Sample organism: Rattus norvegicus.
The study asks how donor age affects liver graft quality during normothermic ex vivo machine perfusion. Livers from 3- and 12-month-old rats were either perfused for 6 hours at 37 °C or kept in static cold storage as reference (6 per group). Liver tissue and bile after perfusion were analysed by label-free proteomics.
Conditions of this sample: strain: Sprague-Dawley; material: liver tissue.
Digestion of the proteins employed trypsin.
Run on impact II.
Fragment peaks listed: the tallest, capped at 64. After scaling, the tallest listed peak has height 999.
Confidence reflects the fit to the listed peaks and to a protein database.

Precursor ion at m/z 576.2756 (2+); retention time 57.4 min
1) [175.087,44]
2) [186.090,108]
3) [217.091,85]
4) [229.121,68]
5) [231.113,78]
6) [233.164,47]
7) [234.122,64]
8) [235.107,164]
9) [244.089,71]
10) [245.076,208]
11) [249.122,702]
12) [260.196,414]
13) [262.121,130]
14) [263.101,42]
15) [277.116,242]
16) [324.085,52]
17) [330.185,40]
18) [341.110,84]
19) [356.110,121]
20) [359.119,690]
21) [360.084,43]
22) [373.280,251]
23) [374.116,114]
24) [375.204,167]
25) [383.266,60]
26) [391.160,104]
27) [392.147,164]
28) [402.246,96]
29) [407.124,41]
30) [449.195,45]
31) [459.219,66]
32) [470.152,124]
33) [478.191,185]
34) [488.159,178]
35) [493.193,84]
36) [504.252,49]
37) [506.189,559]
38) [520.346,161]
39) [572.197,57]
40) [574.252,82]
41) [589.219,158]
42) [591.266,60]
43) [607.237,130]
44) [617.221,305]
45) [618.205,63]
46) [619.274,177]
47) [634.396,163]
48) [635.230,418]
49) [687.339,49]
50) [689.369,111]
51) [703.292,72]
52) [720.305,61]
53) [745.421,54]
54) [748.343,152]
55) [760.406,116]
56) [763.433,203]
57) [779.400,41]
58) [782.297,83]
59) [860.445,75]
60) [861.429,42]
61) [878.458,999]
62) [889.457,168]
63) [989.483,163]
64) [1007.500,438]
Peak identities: 402.246 (y4+) | 689.369 (y6+) | 760.406 (y7+) | 889.457 (y8+) | 263.101 (b2+) | 392.147 (b3+) | 235.107 (a2+)
Assignment: DFEATWGAVR - tentative
Precursor neutral mass: 1150.537 Da